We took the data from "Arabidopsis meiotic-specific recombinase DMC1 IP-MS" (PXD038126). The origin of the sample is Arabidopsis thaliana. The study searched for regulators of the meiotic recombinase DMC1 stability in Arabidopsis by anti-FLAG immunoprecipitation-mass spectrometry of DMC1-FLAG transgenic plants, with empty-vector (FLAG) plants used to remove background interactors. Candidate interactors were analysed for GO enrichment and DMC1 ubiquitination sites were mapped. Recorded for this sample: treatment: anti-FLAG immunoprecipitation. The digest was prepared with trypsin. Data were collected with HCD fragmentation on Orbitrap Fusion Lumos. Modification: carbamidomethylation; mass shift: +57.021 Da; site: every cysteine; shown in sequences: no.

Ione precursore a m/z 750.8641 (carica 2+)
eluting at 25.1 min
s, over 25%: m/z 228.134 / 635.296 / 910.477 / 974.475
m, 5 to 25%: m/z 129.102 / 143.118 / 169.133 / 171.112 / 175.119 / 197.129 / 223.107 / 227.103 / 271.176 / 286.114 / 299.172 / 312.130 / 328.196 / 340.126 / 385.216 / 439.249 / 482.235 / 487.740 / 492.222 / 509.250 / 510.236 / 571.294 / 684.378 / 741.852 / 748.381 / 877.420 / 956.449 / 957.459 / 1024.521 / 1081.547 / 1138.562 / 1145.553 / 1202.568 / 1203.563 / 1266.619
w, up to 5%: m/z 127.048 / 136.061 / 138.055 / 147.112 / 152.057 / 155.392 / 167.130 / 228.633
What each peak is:
  175.12 y1
  635.30 y6
  748.38 y7
  877.42 y8
  974.48 y9
  487.74 y9 2+
  1202.57 y12
  171.11 b2
  228.13 b3
  299.17 b4
  571.29 y6-CH4SO
  684.38 y7-CH4SO
  910.48 y9-CH4SO
  1024.52 y10-CH4SO
  1138.56 y12-CH4SO
  1266.62 y14-CH4SO
  509.25 b7-H2O
  510.24 b7-NH3
  143.12 a2
  271.18 a4
  741.85 prec-H2O 2+
  227.10 internal PE
  1203.56 y12 isotope
Leading candidate: GLGAGGNPEIGM[+15.9949]NAAR [0.99]
PTMs: oxidation on M12 | Chemical formula: C60H101N21O22S | Calculated monoisotopic mass: 1499.7151 Da | Precursor error: -1.0 ppm | Bonds covered: 8 of 15 | Order not fixed by the main ion series: G1-L2, G5-N7, G11-A15